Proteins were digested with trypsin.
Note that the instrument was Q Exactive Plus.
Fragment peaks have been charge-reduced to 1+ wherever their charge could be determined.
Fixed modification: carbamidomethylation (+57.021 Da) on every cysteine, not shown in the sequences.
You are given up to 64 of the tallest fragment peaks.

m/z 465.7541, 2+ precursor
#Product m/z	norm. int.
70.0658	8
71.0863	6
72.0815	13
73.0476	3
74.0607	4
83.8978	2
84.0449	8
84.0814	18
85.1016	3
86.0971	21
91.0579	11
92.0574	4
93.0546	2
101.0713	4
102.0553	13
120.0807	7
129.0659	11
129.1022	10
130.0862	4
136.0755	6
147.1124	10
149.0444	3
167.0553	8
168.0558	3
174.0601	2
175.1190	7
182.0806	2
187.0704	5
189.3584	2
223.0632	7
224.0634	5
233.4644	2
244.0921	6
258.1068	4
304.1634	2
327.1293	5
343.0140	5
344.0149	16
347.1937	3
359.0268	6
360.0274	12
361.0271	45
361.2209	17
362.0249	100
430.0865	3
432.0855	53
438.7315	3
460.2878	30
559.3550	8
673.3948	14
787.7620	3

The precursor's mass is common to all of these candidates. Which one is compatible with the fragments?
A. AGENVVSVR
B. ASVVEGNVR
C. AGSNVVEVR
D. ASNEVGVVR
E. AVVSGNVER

A - AGENVVSVR. b and y ions with a match: 7 for A, 1 for B, 2 for C, 1 for D and 2 for E.

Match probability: 99%
Ion assignments: 72.0815 is immonium V; 84.0449 is immonium E-H2O; 101.0713 is a2; 102.0553 is immonium E; 129.0659 is b2; 175.1190 is y1; 258.1068 is b3; 361.2209 is y3; 460.2878 is y4; 559.3550 is y5; 673.3948 is y6